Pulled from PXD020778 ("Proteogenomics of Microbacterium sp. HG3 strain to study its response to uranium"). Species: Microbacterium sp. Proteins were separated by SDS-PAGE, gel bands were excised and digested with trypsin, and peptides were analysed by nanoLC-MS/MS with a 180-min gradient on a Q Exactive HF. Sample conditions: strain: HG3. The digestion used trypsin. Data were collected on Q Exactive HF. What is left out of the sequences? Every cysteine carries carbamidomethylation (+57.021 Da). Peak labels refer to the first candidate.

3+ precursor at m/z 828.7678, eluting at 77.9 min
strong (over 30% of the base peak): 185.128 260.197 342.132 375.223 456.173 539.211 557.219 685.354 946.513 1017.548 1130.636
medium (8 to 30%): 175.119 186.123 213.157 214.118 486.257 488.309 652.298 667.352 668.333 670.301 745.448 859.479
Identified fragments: y(2) +LK 260.197 | y(3) +D 375.223 | y(4) +I 488.309 | y(7) +GTV 745.448 | y(8) +N 859.479 | y(9) +S 946.513 | y(10) +A 1017.548 | y(11) +I 1130.636 | b(2) +LA 185.128 | b(7) 685.354 | b(7)-H2O 667.352 | b(7)-NH3 668.333 | internal PED 342.132 | internal PEDN 456.173 | internal PEDNT 557.219 | internal PEDNTI 670.301
Rank 1: LAQDTGVPEDNTIIASNGTVIDLK
ID confidence: 90%
Competing matches: n/a
Formula: C106H178N28O40; Calculated monoisotopic mass: 2483.2755 Da; Mass error: +2.4 ppm; Matched intensity: 80%; Residues whose order the peaks leave open: L1-A2, Q3-V7, P8-I13, G18-V20, L23-K24